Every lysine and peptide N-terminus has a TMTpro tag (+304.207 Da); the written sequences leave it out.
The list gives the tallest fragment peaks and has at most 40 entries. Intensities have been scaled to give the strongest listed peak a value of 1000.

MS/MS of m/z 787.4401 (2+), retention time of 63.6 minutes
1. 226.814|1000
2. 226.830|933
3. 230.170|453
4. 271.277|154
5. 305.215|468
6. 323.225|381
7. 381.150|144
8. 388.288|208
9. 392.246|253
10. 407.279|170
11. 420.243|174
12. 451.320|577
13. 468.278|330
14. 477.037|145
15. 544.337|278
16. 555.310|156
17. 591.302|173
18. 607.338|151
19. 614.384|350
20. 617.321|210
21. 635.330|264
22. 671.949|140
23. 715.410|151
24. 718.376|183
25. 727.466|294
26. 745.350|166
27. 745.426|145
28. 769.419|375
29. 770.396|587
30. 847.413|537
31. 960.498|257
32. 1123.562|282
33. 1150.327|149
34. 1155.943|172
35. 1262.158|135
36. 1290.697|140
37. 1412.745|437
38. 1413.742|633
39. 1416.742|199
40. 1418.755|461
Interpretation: SYYEIYK
Certainty: 99%
PTMs: only the fixed ones | Molecular formula: C63[13C]14H114N10[15N]4O20 | Theoretical neutral mass: 1572.8685 Da | Cleavages seen: 6 of 6 | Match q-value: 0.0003 | From protein: Uncharacterized protein (Bd2436, Q6MKF8) | Location: 479-485 | Taxon: Bdellovibrio bacteriovorus | Precursor neutral mass: 1572.866 Da | Order not fixed by the main ion series: none
Matched peaks: {"305.215": "whole tag", "392.246": "b1", "420.243": "y4-NH3++", "451.320": "y1", "555.310": "b2", "614.384": "y2", "718.376": "b3", "727.466": "y3", "847.413": "b4", "960.498": "b5", "1123.562": "b6"}

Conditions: The biological material was derived from Bdellovibrio bacteriovorus HD100. Experimental condition: strain: HD100 and K-12 MG1655; material: cell pellet; genotype: wild type; medium: Ca/HEPES buffer. Digestion enzyme: trypsin. Acquisition was done on Orbitrap Fusion Lumos.